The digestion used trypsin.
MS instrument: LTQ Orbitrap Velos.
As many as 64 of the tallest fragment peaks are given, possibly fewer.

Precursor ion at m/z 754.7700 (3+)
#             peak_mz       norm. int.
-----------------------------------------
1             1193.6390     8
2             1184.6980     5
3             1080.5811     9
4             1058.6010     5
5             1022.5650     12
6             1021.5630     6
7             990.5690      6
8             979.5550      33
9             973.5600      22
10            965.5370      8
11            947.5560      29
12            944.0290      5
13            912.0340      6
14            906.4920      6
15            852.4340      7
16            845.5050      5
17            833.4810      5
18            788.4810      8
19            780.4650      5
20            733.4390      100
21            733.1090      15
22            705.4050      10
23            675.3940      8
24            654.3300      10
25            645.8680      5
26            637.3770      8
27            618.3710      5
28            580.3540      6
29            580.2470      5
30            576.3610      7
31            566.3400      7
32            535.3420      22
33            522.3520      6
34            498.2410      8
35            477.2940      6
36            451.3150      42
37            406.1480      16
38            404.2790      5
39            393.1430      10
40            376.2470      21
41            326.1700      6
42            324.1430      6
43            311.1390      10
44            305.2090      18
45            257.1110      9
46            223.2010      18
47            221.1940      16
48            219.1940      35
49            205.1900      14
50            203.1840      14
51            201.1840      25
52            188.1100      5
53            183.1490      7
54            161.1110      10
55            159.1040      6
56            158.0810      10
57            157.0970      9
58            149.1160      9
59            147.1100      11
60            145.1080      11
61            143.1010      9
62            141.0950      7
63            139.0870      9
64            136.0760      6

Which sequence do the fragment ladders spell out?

The precursor has m/z 754.7700 and charge 3+, which gives a neutral mass of 2261.288 Da.

y ladder from the C-terminus, baseline water + proton = 19.018:
y1 451.3150: +432.2972 = K(+304.21)
y2 566.3400: +115.0250 = D
y3 637.3770: +71.0370 = A
y5 1184.6980: +547.3210 = maybe D + K(+304.21); order not shown
From the final y ion to the full peptide (MH+): 1077.60 = a gap (residues unknown)

Stepping through the b ions from the N-terminus, beginning from a proton (1.007):
b1 376.2470: +375.2397 = A with the terminal +304.21
b2 477.2940: +101.0470 = T
b3 576.3610: +99.0670 = V
b4 705.4050: +129.0440 = E
b5 852.4340: +147.0290 = M(+15.99)
b(n) 1193.6390: +341.2050 = a gap (residues unknown)

Between the cleavages of b 852.4340 and y 1184.6980, by the precursor mass: 226.17 = tentatively L/I + L/I
Between the cleavages of b 1193.6390 and y 1184.6980, by the precursor mass: 115.03 = D
Between the cleavages of b 1193.6390 and y 637.3770, by the precursor mass: 432.29 = K(+304.21)

Putting the steps together: (+304.21)-ATVEM(+15.99)(226.17 Da)DK(+304.21)ADK(+304.21). This is not a full sequence.

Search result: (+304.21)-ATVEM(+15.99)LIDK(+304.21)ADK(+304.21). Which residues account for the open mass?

226.17 Da is LI, whose residues add up to 226.168.
Its calculated mass is 2261.307 Da, and the precursor gives 2261.288.

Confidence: 99%
Peak labels: 733.4390 p-CH4SO^3+, 451.3150 y1, 535.3420 y4^2+, 376.2470 b1, 305.2090 tag ion, 705.4050 b4, 1193.6390 b8, 637.3770 y3, 852.4340 b5, 576.3610 b3, 566.3400 y2, 477.2940 b2, 912.0340 y11-CH4SO^2+, 906.4920 b11^2+, 944.0290 y11^2+, 1184.6980 y5